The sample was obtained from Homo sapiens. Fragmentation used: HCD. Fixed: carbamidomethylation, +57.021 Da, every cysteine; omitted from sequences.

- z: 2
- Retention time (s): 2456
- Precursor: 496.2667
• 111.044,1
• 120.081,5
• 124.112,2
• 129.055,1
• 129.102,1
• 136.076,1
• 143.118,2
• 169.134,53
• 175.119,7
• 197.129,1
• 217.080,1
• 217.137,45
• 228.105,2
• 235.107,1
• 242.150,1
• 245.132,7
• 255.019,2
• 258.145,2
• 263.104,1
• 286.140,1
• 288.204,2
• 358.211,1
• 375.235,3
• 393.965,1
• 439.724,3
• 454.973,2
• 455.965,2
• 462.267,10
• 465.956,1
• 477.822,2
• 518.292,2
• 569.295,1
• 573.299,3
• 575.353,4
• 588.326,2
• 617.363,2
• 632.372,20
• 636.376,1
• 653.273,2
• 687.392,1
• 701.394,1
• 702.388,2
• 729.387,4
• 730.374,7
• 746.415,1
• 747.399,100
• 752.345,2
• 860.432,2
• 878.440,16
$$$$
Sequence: LMN(+0.98)GLSSLR - 99%
Modifications: deamidation on N3 | Formula: C41H74N12O14S | Mass error: +2.0 ppm | Protein: Rho GTPase-activating protein 22 (ARHGAP22, Q7Z5H3) | Position in protein: 461-469 | Species: Homo sapiens | Measured neutral mass: 990.519 Da
Assigned peaks:
175.12	y1
288.20	y2
375.24	y3
462.27	y4
575.35	y5
632.37	y6
747.40	y7
878.44	y8
439.72	y8++
245.13	b2
358.21	y3-NH3
729.39	y7-H2O
730.37	y7-NH3
860.43	y8-H2O
217.14	a2
258.15	internal-GLS
286.14	internal-N(+0.98)GL